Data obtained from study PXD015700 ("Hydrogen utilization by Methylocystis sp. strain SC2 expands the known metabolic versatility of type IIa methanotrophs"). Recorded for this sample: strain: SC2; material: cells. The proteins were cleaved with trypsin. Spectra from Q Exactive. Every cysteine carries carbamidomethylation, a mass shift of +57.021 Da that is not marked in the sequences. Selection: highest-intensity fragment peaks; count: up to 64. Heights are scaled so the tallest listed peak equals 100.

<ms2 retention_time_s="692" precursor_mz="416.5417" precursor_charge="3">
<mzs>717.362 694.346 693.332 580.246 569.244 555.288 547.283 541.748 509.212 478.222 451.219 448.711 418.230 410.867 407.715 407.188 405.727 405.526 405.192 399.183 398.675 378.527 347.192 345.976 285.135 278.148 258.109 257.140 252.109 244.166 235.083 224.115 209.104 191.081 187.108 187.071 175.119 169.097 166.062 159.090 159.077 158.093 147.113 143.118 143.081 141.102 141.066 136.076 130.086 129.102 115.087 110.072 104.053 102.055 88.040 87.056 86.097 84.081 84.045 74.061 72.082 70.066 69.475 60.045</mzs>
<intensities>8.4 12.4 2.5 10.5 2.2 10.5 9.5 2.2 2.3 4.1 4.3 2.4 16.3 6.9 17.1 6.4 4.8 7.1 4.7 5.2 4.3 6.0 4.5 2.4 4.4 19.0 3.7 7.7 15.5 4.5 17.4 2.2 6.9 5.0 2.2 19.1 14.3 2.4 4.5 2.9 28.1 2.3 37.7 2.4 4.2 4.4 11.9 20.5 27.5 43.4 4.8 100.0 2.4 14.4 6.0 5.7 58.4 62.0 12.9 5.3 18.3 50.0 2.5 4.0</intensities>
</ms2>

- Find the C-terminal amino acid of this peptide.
  K = lysine.

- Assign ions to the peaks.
  147.113 → y1
74.061 → y1^2
347.192 → y3
418.230 → y4
555.288 → y5
278.148 → y5^2
405.727 → y8^2
378.527 → y11^3
252.109 → b2
509.212 → b5
580.246 → b6
693.332 → b7
451.219 → b9^2
129.102 → y1-H2O
130.086 → y1-NH3
235.083 → b2-NH3
407.188 → b8-NH3^2
478.222 → b10-NH3^2
87.056 → a1
224.115 → a2
410.867 → parent-NH3^3
115.087 → AA-CO internal
143.081 → AA internal
159.077 → GE-CO internal
187.071 → GE internal
209.104 → HA internal
258.109 → GEA internal
84.045 → E-H2O immonium
84.081 → K-NH3 immonium
86.097 → L/I immonium
102.055 → E immonium
110.072 → H immonium

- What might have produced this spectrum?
  NHGEAAIHAAEK (confidence 99%)